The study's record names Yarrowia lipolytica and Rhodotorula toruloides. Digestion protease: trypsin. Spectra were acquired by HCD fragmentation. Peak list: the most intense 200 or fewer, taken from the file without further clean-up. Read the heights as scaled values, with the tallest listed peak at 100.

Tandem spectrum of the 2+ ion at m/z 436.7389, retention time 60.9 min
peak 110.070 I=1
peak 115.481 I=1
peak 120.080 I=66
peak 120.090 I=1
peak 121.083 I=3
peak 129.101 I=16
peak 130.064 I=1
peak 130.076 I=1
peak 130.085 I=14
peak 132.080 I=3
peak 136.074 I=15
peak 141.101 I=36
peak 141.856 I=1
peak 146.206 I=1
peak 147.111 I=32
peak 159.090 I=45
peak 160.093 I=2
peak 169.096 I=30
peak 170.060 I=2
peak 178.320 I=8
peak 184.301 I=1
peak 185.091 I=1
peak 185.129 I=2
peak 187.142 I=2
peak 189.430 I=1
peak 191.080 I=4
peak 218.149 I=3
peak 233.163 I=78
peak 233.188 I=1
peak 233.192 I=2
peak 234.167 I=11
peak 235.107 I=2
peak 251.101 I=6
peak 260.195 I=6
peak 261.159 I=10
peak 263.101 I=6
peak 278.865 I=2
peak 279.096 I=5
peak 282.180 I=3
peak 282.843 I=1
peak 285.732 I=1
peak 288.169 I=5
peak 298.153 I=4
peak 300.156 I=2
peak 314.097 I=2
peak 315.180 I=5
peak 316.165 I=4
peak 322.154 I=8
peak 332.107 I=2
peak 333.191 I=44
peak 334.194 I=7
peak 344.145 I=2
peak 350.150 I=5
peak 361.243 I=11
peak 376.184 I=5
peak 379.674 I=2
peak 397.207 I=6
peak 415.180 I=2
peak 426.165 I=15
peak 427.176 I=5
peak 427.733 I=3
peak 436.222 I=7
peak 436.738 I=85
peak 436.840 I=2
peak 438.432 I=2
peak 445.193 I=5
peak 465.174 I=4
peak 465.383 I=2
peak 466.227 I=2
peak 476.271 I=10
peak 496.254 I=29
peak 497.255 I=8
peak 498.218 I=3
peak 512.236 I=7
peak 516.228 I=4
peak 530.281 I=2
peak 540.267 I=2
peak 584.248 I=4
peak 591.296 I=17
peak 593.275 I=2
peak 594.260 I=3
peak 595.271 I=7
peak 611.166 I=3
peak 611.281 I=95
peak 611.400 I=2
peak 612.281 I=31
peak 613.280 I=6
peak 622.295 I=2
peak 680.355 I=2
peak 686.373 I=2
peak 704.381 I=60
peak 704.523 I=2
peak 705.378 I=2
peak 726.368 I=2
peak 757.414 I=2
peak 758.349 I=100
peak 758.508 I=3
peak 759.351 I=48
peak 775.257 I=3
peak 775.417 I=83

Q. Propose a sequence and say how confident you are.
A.
  PALDDTLK - confident

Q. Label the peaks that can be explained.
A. y1+ (147.111), y2+ (260.195), y3+ (361.243), y4+ (476.271), y5+ (591.296), y6+ (704.381), y7+ (775.417), b2+ (169.096), b3+ (282.180), b4+ (397.207), b5+ (512.236), b7+ (726.368), y1-H2O+ (129.101), y1-NH3+ (130.085), y6-H2O+ (686.373), y7-H2O+ (757.414), b6-H2O+ (595.271), a2+ (141.101), p-H2O++ (427.733), p++ (436.738), int. ALD (300.156), int. DDT-H2O (314.097), int. DDT (332.107), int. LDD (344.145), int. ALDD (415.180), int. LDDT (445.193), y6+ isotope (705.378)

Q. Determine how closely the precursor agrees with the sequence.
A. Using the theoretical m/z of 436.7398, one obtains an error of -2.1 ppm.

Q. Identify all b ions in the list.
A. b2, b3, b4, b5 and b7.

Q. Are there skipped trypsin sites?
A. No missed cleavages.

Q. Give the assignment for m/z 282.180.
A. The m/z 282.180 peak is b3+, meaning the first 3 residues (PAL), charge 1+.